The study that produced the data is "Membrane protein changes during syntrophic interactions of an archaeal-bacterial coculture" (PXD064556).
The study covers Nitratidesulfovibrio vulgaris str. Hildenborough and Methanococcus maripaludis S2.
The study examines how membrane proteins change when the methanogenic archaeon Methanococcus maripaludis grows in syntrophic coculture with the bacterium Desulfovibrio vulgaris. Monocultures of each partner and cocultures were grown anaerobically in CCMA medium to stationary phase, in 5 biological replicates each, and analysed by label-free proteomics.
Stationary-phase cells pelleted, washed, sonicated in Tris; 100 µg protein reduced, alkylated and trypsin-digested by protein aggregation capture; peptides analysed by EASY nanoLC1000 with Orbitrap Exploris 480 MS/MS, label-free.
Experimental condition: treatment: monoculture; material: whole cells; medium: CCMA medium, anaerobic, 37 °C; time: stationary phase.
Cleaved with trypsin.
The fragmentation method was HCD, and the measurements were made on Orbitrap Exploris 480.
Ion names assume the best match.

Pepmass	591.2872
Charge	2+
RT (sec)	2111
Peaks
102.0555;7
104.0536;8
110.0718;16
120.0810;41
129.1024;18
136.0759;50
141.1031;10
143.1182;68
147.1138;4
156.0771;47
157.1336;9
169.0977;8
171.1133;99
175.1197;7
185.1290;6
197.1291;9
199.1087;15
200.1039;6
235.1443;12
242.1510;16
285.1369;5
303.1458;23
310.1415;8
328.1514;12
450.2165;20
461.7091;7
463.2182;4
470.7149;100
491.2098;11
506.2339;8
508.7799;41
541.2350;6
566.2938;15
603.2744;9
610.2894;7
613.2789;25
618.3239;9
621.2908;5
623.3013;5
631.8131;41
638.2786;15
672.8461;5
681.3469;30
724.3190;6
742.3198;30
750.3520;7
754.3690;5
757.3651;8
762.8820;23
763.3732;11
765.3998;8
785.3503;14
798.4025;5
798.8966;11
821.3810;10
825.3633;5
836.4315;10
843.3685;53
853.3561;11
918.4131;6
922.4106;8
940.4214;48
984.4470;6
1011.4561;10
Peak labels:
156.08,y1
303.15,y2
450.22,y3
613.28,y4
742.32,y5
843.37,y6
940.42,y7
470.71,y7^2
1011.46,y8
506.23,y8^2
171.11,b2
242.15,b3
285.14,y2-18
825.36,y6-18
922.41,y7-18
461.71,y7-18^2
143.12,a2
141.10,internal-AP-28
157.13,internal-LA-28
169.10,internal-AP
185.13,internal-LA
199.11,internal-PT
310.14,internal-PTE-18
328.15,internal-PTE
785.35,internal-PTEYFF
102.06,immonium E
110.07,immonium H
120.08,immonium F
136.08,immonium Y
Sequence: GLAPTEYFFH
Confidence: almost certain
Modified residues: none | Elemental formula: C58H76N12O15 | Calculated monoisotopic mass: 1180.5553 Da | Intensity explained: 66% | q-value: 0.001 | Residues the ladder does not order: G1-L2